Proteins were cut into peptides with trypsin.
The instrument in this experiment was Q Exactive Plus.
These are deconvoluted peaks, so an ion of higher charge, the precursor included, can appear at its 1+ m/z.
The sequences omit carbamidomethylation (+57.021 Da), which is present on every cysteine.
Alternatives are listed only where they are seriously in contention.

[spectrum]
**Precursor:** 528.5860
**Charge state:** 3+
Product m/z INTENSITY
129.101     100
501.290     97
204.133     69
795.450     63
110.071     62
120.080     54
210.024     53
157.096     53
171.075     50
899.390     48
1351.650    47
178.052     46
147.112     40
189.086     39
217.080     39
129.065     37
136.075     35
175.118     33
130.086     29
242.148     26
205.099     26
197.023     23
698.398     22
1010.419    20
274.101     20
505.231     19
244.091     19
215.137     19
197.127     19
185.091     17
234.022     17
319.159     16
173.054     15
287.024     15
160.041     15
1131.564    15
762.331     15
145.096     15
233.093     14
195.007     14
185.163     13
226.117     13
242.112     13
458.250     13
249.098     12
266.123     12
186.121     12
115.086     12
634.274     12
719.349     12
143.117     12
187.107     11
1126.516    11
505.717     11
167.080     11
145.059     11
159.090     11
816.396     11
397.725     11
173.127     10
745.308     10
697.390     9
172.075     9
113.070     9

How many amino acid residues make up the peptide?
14 residues.

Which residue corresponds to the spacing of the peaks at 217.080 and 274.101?
A gap of 57.021 fits glycine (G), residue mass 57.021.

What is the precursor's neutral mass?
Evaluating 3 × (m/z − 1.00728) gives 1582.736 Da.

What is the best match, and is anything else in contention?
1. TDGALVQHQEWDGK, probability 0.99

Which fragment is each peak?
y1-H2O	129.101
y2	204.133
imm. H	110.071
y7	899.390
y1	147.112
a2	189.086
b2	217.080
y1-NH3	130.086
internal-GAL	242.148
y8-NH3	1010.419
b3	274.101
y4	505.231
internal-DGA	244.091
y3	319.159
y6	762.331
y2-H2O	186.121
y5	634.274
y2-NH3	187.107
y9	1126.516
y8-NH3++	505.717
imm. W	159.090
y6-NH3	745.308

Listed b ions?
b2 and b3.

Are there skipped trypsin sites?
Missed sites: 0.

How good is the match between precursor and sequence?
Calc. m/z 528.5865, error -0.9 ppm.

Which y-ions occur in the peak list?
y1, y2, y3, y4, y5, y6, y7 and y9.